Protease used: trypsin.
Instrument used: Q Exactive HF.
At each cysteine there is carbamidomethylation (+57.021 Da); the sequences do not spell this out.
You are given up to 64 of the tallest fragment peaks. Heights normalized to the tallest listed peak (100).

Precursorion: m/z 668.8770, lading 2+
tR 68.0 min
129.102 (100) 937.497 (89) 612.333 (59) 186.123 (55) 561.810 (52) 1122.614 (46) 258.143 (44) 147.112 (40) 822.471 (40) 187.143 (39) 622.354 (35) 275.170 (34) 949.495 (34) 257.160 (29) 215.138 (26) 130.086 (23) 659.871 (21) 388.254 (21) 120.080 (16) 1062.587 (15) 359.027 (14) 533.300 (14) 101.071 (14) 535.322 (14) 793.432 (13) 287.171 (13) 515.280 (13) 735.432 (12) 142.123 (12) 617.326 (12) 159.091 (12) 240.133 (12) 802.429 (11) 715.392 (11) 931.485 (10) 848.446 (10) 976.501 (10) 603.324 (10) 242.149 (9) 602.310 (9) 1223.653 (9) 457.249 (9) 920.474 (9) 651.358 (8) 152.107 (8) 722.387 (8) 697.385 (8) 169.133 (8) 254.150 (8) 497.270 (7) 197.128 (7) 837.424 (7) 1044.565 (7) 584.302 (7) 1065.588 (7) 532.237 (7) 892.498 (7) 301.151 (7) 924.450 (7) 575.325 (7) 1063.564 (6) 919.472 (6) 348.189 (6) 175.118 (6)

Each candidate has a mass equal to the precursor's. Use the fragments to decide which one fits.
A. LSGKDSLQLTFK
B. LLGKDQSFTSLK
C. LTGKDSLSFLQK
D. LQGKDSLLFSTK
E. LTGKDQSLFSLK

LTGKDSLSFLQK, listed as C. Matched b and y ions stand at 4 for A, 3 for B, 21 for C, 4 for D and 11 for E.

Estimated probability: 99%
Ions assigned: [(101.071, "Imm-Q"), (120.080, "Imm-F"), (129.102, "y1-H2O"), (130.086, "y1-NH3"), (147.112, "y1"), (186.123, "int GK"), (187.143, "a2"), (197.128, "b2-H2O"), (215.138, "b2"), (242.149, "int LQ"), (254.150, "b3-H2O"), (257.160, "y2-H2O"), (258.143, "y2-NH3"), (275.170, "y2"), (287.171, "int TGK"), (301.151, "int GKD"), (348.189, "int LSF"), (388.254, "y3"), (497.270, "b5-H2O"), (515.280, "b5"), (533.300, "y9^2+"), (535.322, "y4"), (561.810, "y10^2+"), (584.302, "b6-H2O"), (602.310, "b6"), (603.324, "y11-H2O^2+"), (612.333, "y11^2+"), (622.354, "y5"), (659.871, "precursor-H2O^2+"), (697.385, "b7-H2O"), (715.392, "b7"), (735.432, "y6"), (802.429, "b8"), (822.471, "y7"), (920.474, "y8-NH3"), (931.485, "b9-H2O"), (937.497, "y8"), (949.495, "b9"), (1044.565, "b10-H2O"), (1062.587, "b10"), (1065.588, "y9"), (1122.614, "y10"), (1223.653, "y11")]